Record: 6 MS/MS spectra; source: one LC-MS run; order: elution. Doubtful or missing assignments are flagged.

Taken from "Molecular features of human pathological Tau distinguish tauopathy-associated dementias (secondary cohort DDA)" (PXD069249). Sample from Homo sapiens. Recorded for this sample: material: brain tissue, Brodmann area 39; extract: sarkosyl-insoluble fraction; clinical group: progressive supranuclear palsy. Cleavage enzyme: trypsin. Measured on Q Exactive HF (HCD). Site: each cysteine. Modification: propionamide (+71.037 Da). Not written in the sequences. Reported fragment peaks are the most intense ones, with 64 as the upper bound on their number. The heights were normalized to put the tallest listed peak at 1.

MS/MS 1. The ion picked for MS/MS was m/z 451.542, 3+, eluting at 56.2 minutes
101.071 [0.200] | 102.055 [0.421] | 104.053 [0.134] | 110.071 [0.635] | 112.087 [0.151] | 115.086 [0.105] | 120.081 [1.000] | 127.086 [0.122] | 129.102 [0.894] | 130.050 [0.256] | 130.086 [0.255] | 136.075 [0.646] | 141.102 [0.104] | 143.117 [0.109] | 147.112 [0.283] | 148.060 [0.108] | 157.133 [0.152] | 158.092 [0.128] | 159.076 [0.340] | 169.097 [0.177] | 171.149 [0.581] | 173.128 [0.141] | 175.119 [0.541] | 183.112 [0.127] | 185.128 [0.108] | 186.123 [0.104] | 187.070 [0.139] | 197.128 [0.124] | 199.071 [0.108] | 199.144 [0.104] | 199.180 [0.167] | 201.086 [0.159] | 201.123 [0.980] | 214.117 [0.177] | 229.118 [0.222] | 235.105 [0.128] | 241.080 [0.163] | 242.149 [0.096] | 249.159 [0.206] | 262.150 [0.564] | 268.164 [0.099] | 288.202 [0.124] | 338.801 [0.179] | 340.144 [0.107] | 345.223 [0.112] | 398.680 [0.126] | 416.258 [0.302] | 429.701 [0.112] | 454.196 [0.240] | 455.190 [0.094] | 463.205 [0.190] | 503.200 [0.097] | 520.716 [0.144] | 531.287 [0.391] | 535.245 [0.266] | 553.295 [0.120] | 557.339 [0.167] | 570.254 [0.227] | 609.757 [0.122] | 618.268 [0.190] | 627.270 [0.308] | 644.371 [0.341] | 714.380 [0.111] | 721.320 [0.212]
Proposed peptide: VNVDEVGGEALGR and a calcium ion in place of two protons (+37.947 Da), position not fixed by the fragments
Confidence: 90%
Next best: none in contention
Neutral mass: 1351.604 Da
Assignments:
  102.055 imm E
  112.087 imm R-NH3
  158.092 y(1)-NH3
  175.119 y(1)
  186.123 a(2)
  214.117 b(2)
  340.144 y(7)-H2O²⁺
  345.223 y(3)
  398.680 y(8)²⁺
  416.258 y(4)
  454.196 y(9)-H2O²⁺
  463.205 y(9)²⁺
  520.716 y(10)²⁺
  570.254 y(11)²⁺
  618.268 y(12)-H2O²⁺
  627.270 y(12)²⁺

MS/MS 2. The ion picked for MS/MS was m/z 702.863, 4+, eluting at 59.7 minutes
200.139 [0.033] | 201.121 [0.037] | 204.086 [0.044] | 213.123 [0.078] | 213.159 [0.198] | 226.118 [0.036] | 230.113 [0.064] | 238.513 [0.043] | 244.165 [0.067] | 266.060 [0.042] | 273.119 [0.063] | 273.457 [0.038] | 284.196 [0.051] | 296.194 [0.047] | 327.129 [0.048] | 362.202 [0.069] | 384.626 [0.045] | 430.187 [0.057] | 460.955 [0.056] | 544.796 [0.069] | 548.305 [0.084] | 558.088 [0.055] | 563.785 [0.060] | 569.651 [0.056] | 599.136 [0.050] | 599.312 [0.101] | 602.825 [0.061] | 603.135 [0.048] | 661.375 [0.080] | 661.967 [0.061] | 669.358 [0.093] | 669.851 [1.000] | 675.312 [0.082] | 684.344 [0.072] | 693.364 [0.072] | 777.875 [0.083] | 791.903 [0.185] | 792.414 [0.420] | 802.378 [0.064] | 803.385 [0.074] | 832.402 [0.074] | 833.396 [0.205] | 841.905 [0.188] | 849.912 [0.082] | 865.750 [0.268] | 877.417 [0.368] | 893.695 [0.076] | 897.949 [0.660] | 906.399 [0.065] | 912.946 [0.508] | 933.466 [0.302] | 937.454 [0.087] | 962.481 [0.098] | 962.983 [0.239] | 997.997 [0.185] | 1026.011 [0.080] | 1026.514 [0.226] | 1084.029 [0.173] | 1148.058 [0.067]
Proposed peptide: IVTAQENGKAPDGQTVAGEVMGPQRPR via the M+2 peak
Confidence: 50%
Next best: IVTAQEN(+0.98)GKAPDGQTVAGEVMGPQRPR via the M+1 peak (40%)
A deamidated peptide is hard to tell from a heavier isotope of the unmodified one.
Neutral mass: 2807.423 Da (M+2 peak)
Assignments under the best match:
  213.159 b(2)
  296.194 b(3)-H2O
  563.785 y(10)²⁺
  599.312 y(11)²⁺
  684.344 y(20)³⁺
  693.364 y(6)-NH3
  791.903 y(15)²⁺
  832.402 b(17)-NH3²⁺
  897.949 y(17)²⁺
  933.466 y(18)²⁺
  1026.011 y(20)²⁺
  1026.514 y(20)²⁺ isotope

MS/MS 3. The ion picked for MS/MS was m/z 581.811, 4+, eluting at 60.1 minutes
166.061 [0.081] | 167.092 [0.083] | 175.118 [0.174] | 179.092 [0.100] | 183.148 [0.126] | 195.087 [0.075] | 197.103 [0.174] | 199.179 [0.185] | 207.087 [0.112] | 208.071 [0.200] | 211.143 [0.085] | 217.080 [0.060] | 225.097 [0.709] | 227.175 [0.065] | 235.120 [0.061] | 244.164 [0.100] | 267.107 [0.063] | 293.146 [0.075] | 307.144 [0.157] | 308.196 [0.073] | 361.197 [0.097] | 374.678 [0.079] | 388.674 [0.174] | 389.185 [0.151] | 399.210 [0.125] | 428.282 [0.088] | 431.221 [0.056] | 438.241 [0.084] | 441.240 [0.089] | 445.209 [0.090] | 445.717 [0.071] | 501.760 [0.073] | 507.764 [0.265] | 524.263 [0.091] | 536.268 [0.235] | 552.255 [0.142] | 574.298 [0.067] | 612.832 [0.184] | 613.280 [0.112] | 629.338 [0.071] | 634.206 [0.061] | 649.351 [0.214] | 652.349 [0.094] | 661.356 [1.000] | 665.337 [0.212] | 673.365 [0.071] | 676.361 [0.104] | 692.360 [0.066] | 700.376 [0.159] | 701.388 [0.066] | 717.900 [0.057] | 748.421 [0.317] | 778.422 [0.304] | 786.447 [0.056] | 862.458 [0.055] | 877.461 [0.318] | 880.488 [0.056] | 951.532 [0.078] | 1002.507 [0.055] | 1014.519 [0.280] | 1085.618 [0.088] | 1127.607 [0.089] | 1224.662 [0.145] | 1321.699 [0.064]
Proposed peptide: no reliable match
Neutral mass: 2323.215 Da

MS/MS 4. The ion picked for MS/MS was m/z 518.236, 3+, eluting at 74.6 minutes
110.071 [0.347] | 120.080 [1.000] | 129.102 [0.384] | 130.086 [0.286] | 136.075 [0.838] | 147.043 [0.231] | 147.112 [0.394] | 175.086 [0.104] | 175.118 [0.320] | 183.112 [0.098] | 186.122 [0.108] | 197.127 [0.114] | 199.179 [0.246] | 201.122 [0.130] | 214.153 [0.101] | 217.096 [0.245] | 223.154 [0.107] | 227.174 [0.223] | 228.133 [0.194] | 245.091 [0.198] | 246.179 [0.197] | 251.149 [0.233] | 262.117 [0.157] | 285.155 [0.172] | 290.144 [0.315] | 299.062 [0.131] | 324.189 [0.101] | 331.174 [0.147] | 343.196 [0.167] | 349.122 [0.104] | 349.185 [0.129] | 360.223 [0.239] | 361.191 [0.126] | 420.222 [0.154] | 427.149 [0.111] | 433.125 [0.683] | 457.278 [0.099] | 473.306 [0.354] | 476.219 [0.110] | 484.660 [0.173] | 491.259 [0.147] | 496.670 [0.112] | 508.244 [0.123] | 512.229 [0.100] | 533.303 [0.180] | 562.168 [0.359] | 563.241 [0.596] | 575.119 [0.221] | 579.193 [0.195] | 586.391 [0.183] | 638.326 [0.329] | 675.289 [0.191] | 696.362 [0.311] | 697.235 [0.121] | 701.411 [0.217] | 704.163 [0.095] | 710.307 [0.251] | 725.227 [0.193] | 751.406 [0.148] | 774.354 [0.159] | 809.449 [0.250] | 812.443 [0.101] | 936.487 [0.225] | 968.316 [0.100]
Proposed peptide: HLQEYQDLLNVK + an iron(III) ion in place of three protons (+52.911 Da) (site open)
Confidence: 90%
Next best: none in contention
Neutral mass: 1551.686 Da
Assignments:
  110.071 imm H
  129.102 y(1)-H2O
  130.086 y(1)-NH3
  136.075 imm Y
  147.112 y(1)
  223.154 a(2)
  246.179 y(2)
  251.149 b(2)
  343.196 y(3)-NH3
  360.223 y(3)
  473.306 y(4)
  512.229 precursor-H2O³⁺
  586.391 y(5)
  701.411 y(6)
  812.443 y(7)-NH3

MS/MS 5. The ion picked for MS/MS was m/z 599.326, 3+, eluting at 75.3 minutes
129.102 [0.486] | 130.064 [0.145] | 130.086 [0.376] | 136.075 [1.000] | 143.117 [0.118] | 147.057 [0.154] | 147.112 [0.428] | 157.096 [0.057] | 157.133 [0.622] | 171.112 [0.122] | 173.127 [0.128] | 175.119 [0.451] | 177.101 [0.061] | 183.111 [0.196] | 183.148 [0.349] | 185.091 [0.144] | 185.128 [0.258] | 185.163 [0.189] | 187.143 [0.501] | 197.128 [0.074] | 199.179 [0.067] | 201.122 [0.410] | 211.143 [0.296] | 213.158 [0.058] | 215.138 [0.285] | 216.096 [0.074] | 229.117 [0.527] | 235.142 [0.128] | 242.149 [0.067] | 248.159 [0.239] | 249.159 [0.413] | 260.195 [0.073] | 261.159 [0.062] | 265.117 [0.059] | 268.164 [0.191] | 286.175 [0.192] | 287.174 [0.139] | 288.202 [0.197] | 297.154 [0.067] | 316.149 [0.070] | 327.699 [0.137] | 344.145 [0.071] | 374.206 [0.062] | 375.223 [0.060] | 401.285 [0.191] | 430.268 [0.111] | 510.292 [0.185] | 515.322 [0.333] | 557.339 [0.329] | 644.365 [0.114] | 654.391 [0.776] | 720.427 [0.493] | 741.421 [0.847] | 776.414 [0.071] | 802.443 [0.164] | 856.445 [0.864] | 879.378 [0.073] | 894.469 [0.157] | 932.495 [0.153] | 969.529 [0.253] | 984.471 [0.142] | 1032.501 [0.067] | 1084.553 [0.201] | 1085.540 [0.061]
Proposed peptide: AITIASQTNCPLYVTK via the M+2 peak
Confidence: 98%
Next best: none in contention
Neutral mass: 1794.956 Da (M+2 peak)
Order not shown by the fragments: A1-I2, I4-N9, P11-L12, Y13-V14
Assignments:
  129.102 y(1)-H2O
  130.086 y(1)-NH3
  136.075 imm Y
  147.112 y(1)
  157.133 a(2)
  185.128 b(2)
  248.159 y(2)
  268.164 b(3)-H2O
  286.175 b(3)
  374.206 PLY internal
  510.292 y(4)
  720.427 y(6)
  894.469 y(7)

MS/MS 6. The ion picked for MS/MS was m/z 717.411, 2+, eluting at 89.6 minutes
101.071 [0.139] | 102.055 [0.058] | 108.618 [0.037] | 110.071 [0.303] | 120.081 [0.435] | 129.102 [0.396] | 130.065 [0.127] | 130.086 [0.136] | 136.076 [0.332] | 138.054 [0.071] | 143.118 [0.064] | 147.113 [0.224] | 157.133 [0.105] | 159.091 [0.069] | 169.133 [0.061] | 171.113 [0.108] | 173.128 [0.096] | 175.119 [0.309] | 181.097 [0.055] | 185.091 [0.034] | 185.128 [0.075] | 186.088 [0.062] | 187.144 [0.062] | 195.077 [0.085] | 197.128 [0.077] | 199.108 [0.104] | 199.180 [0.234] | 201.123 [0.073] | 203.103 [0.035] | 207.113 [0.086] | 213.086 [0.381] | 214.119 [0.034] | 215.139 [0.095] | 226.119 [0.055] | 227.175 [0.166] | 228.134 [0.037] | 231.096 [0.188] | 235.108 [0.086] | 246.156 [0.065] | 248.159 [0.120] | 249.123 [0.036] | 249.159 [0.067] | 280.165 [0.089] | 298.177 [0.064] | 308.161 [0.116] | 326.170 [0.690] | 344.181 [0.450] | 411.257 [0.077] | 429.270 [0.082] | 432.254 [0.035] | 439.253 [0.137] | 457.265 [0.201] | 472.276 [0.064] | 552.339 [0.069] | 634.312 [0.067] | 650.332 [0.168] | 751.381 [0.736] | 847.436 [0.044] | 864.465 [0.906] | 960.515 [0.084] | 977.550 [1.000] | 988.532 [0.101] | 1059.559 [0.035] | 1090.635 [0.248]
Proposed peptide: ETLILITN(-17.03)GLHAR
Confidence: 70%
Next best: something else (30%)
Neutral mass: 1432.807 Da
Assignments:
  102.055 a(1)
  110.071 imm H
  143.118 GL-CO internal
  171.113 GL internal
  175.119 y(1)
  187.144 TL-CO internal
  197.128 TL-H2O internal
  199.180 LI-CO internal
  203.103 a(2)
  213.086 b(2)-H2O
  215.139 TL internal
  227.175 LI internal
  231.096 b(2)
  246.156 y(2)
  326.170 b(3)-H2O
  344.181 b(3)
  429.270 a(4)
  439.253 b(4)-H2O
  457.265 b(4)
  552.339 b(5)-H2O
  650.332 y(6)
  751.381 y(7)
  847.436 y(8)-NH3
  864.465 y(8)
  960.515 y(9)-NH3
  977.550 y(9)
  1090.635 y(10)